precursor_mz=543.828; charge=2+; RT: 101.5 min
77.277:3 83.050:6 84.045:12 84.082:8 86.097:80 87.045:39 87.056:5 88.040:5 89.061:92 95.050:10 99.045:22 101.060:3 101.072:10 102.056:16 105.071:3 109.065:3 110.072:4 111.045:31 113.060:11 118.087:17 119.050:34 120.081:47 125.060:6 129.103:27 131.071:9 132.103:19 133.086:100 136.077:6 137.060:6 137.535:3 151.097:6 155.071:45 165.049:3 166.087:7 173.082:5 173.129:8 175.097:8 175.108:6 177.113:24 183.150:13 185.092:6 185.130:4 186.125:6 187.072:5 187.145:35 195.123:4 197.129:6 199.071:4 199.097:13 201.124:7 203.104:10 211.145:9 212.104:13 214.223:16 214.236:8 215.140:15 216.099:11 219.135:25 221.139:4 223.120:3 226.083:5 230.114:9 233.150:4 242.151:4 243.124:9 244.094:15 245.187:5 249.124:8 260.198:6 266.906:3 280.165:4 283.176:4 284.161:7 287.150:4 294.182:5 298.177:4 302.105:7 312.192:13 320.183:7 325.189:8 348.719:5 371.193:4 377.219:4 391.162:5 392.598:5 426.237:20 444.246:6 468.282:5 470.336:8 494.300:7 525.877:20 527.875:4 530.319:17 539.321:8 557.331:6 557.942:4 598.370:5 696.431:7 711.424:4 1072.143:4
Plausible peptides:
1. TLQTIPLTTV, 99%
Modifications: none
Calculated mass: 1085.6332 Da
Cleavages seen: 6 of 9
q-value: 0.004
Source protein: ETS-related transcription factor Elf-4 (ELF4, Q99607)
Residues: 418-427
Organism: Homo sapiens
Order not fixed by the main ion series: T1-L2, Q3-T4, P6-L7
Peaks accounted for: 84.045 [immonium Q-NH3], 86.097 [immonium L/I], 101.072 [immonium Q], 118.087 [y(1)], 187.145 [a(2)], 197.129 [b(2)-H2O], 201.124 [y(2)-H2O], 215.140 [b(2)], 219.135 [y(2)], 294.182 [int(TIP-H2O)], 312.192 [int(TIP)], 320.183 [y(3)], 325.189 [b(3)-H2O], 426.237 [b(4)-H2O], 444.246 [b(4)], 530.319 [y(5)], 539.321 [b(5)-H2O], 557.331 [b(5)]

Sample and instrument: The sample comes from Homo sapiens. Experimental condition: strain: HAP1; material: cultured cells; extract: HLA class I immunopeptides (W6/32 immunoprecipitation). The peptides went into the measurement without being digested by a protease. MS/MS on Q Exactive HF, fragmentation by HCD.